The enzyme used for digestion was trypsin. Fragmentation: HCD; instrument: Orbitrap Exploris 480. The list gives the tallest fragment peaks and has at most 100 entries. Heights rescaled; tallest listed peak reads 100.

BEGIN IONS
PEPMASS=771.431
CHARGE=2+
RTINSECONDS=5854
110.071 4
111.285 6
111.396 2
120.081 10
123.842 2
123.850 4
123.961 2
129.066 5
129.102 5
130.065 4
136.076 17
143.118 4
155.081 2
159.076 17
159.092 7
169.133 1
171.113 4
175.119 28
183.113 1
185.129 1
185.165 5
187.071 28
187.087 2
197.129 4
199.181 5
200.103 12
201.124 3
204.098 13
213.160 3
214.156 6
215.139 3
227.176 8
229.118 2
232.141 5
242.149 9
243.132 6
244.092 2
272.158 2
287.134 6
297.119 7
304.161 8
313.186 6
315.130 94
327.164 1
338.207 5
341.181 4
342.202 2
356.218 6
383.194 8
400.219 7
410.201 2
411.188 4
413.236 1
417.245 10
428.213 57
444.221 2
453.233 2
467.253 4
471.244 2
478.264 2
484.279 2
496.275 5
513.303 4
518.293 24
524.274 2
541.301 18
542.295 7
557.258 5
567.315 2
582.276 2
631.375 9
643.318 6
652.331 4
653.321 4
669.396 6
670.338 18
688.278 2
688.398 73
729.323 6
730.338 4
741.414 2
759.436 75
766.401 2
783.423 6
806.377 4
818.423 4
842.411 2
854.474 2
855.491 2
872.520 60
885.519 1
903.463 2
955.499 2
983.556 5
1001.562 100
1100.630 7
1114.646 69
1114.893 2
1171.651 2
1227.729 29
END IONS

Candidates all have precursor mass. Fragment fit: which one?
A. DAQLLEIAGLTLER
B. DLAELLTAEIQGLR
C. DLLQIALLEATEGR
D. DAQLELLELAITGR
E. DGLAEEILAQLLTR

Candidate A.

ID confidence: 99%
Marked peaks: 1001.562 (y9), 315.130 (b3), 759.436 (y7), 688.398 (y6), 1114.646 (y10), 872.520 (y8), 428.213 (b4), 1227.729 (y11), 175.119 (y1), 187.071 (b2), 518.293 (y4), 670.338 (b6), 541.301 (b5), 159.076 (a2), 200.103 (int. AQ), 417.245 (y3), 242.149 (int. QL), 631.375 (y5), 304.161 (y2), 227.176 (int. LL), 400.219 (y3-NH3), 297.119 (b3-H2O), 214.156 (int. QL-CO), 356.218 (int. LLE), 243.132 (int. LE), 783.423 (b7), 669.396 (y12-H2O++), 287.134 (a3), 313.186 (int. AQL), 199.181 (int. LL-CO), 338.207 (int. LLE-H2O), 129.066 (int. AG), 983.556 (y9-H2O), 513.303 (a5), 197.129 (int. LT-H2O), 171.113 (int. GL), 143.118 (int. GL-CO), 652.331 (b6-H2O), 411.188 (b4-NH3), 215.139 (int. LT), 524.274 (b5-NH3), 272.158 (int. GLT), 766.401 (b7-NH3), 484.279 (int. QLLE), 410.201 (b4-H2O), 855.491 (y8-NH3), 185.129 (int. IA)